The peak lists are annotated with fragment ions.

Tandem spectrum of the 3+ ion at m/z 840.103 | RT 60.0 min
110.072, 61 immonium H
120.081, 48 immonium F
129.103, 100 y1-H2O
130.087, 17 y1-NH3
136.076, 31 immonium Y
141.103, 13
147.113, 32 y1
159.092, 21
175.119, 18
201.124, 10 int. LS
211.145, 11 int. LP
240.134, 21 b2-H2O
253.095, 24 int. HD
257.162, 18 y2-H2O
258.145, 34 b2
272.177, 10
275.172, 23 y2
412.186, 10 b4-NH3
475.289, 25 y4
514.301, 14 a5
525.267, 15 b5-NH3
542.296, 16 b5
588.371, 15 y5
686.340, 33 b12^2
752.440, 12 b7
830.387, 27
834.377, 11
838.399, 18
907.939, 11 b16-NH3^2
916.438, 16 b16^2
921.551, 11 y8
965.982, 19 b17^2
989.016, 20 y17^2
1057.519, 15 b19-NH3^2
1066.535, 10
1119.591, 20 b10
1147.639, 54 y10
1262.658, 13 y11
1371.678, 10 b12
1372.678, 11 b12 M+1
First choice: KEGNLPLYGFHDPESFVLSIQK
Assignment confidence: near certain, 99%
Mods: none; Elemental formula: C117H176N28O34; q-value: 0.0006; Precursor neutral mass: 2517.287 Da; Residues whose order the peaks leave open: K1-E2, G3-L5, P6-L7, Y8-F10, P13-E14, S15-F16, S19-I20

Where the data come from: Digest: trypsin. Fragmentation | HCD.